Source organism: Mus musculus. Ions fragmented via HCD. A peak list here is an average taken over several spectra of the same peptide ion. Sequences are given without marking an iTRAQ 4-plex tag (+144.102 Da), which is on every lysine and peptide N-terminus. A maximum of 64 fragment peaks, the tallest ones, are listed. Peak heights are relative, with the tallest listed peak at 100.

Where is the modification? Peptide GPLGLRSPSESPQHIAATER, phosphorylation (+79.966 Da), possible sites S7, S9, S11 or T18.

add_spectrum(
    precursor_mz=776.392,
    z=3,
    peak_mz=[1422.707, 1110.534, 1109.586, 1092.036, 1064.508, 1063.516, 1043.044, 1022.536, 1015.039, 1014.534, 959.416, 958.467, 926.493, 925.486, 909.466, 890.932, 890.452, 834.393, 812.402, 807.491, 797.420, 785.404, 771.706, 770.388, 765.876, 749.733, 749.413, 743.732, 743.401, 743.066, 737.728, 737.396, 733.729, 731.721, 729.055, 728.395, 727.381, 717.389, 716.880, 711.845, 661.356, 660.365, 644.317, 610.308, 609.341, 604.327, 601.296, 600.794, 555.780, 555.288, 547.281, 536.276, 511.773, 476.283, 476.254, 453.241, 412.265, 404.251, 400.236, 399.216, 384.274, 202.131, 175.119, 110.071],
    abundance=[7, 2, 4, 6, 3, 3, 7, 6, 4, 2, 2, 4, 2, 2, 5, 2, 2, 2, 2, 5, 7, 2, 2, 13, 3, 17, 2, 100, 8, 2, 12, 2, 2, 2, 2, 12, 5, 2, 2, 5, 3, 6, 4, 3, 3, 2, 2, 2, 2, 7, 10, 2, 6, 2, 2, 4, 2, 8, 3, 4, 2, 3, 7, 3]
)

site: S7 | peptide: GPLGLRS[Phospho]PSESPQHIAATER. Looking at b7^2+ at 453.241, y13^2+ at 711.845 and y13 at 1422.707, the match is with S7, not with S9. There is a fit between y10^2+ at 555.288, y13^2+ at 711.845 and y13 at 1422.707 and S7, and none between y10^2+ at 555.288, y13^2+ at 711.845 and y13 at 1422.707 and S11. It is S7, and not T18, that fits y5 at 547.281, y10^2+ at 555.288 and y13 at 1422.707.

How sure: almost certain, 99%
Fragment matches: 175.119 is y1, 476.254 is y4, 547.281 is y5, 660.365 is y6, 797.420 is y7, 399.216 is y7^2+, 925.486 is y8, 1022.536 is y9, 511.773 is y9^2+, 1109.586 is y10, 555.288 is y10^2+, 1422.707 is y13, 711.845 is y13^2+, 958.467 is y17^2+, 1063.516 is y19^2+, 202.131 is b1, 412.265 is b3, 453.241 is b7^2+, 765.876 is b13^2+, 834.393 is b14^2+, 890.932 is b15^2+, 909.466 is y17-98^2+, 1014.534 is y19-98^2+, 807.491 is b7-98, 404.251 is b7-98^2+, 536.276 is b9-18^2+, 600.794 is b10-18^2+, 601.296 is b10-17^2+, 604.327 is b11-98^2+, 644.317 is b11-18^2+, 716.880 is b13-98^2+, 785.404 is b14-98^2+, 384.274 is a3, 743.732 is parent-98^3+, 770.388 is parent-18^3+, 110.071 is immonium H, 555.780 is y10^2+ M+1, 717.389 is b13-98^2+ M+1, 1015.039 is y19-98^2+ M+1